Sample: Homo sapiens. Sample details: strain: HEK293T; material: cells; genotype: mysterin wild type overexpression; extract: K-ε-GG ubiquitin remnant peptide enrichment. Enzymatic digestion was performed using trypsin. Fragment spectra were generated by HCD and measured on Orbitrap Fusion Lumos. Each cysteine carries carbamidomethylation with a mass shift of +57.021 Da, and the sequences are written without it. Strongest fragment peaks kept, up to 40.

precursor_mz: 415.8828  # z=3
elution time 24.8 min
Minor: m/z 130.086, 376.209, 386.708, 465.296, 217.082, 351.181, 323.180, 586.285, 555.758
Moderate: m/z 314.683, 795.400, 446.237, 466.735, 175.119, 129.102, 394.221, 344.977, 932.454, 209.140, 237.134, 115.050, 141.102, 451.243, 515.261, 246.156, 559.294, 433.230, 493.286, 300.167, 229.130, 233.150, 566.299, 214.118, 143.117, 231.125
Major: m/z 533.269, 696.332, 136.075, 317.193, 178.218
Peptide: AK(gg)HVYSEAAR
Confidence: 99%
PTMs: a diglycine remnant of ubiquitin on K2
Molecular formula: C53H84N18O17
Precursor mass error: +0.3 ppm
Intensity explained: 63%
Backbone bonds with an ion: 8 of 9
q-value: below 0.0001
Protein: N-acetylgalactosamine kinase (GALK2, Q01415)
Residues: 332-341
Species: Homo sapiens
Peak assignments: 136.075: imm Y | 175.119: y1+ | 209.140: internal HV-CO | 217.082: internal SE | 229.130: y2-NH3+ | 237.134: internal HV | 246.156: y2+ | 300.167: y3-NH3+ | 317.193: y3+ | 433.230: b3-H2O+ | 446.237: y4+ | 451.243: b3+ | 466.735: y8++ | 515.261: y5-H2O+ | 533.269: y5+ | 696.332: y6+ | 795.400: y7+ | 932.454: y8+